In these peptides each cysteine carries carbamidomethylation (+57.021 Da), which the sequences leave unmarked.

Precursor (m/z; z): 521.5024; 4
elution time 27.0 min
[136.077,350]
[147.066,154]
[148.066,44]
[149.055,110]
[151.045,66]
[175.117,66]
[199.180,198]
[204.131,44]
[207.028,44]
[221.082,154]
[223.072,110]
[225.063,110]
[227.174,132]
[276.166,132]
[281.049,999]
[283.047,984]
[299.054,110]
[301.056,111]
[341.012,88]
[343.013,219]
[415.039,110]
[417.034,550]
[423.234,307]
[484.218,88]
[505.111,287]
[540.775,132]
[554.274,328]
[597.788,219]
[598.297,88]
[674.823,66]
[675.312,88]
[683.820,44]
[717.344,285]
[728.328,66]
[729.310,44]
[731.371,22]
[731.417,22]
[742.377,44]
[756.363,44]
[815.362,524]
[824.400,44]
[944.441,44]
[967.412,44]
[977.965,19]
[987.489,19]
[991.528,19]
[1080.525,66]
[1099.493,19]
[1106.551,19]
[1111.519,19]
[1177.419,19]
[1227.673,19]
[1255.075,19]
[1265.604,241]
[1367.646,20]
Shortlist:
1. LHYGHPDFLNATYMFTR, near certain, 99%
Calculated monoisotopic mass: 2081.9782 Da
Mass error: +1.1 ppm
Bonds covered: 9 of 16
Observed mass: 2081.980 Da
Residues the ladder does not order: L1-F8
Peaks accounted for: 136.077 Imm-Y, 175.117 y_1, 276.166 y_2, 423.234 y_3, 484.218 b_8^2+, 554.274 y_4, 597.788 b_10^2+, 674.823 b_12-18^2+, 675.312 b_12-17^2+, 683.820 b_12^2+, 717.344 y_5, 756.363 b_13-18^2+, 1080.525 b_9, 1265.604 b_11

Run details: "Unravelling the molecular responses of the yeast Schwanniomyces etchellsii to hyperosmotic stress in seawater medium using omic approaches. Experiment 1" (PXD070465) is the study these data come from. Recorded for this sample: organism: Schwanniomyces etchellsii; strain: CECT 11406; material: yeast cells. Protease used: trypsin. The data come from TripleTOF 6600+.